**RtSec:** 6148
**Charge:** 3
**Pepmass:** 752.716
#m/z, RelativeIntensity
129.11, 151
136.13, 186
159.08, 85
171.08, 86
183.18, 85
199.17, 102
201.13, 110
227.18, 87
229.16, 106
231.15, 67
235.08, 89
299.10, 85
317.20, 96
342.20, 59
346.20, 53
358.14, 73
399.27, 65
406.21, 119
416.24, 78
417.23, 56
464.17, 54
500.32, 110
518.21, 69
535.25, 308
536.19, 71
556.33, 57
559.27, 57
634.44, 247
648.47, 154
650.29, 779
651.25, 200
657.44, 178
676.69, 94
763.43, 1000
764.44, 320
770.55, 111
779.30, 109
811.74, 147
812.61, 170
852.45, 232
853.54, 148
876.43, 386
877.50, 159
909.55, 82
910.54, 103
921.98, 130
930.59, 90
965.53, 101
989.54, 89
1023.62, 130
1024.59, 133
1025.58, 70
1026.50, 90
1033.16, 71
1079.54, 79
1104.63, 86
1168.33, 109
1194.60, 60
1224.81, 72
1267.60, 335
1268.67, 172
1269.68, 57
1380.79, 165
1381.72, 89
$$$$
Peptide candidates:
1) STQVPHFLLEDLLLDECGAR (confidence 0.99)
Mods: none; Matched intensity: 60%; Bonds covered: 11 of 19; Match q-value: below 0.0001; Observed mass: 2255.126 Da; Order not fixed by the main ion series: S1-Q3, P5-L8, C17-R20
Ion assignments:
b3(2+): 159.08
b2-H2O: 171.08
y2-NH3: 229.16
b3-H2O: 299.10
b3: 317.20
y4: 406.21
b4: 416.24
y5-NH3: 518.21
y5: 535.25
y5 iso1: 536.19
b11(2+): 634.44
y6: 650.29
y6 iso1: 651.25
y7: 763.43
y7 iso1: 764.44
b15-H2O(2+): 852.45
y8: 876.43
y8 iso1: 877.50
b8: 910.54
y9: 989.54
b9: 1023.62
y10: 1104.63
b11: 1267.60
b11 iso1: 1268.67
b12: 1380.79
b12 iso1: 1381.72

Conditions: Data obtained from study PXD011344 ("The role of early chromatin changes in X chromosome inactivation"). Species of origin: Mus musculus. Experimental condition: strain: TX1072 female embryonic stem cell line or derived clone; material: embryonic stem cell nuclear extract; extract: anti-FLAG immunoprecipitation, on-bead digest. Proteolysis: trypsin. The fragmentation method was HCD, and the measurements were made on Orbitrap Fusion. Fragment masses are of low resolution, good to about 0.5 m/z.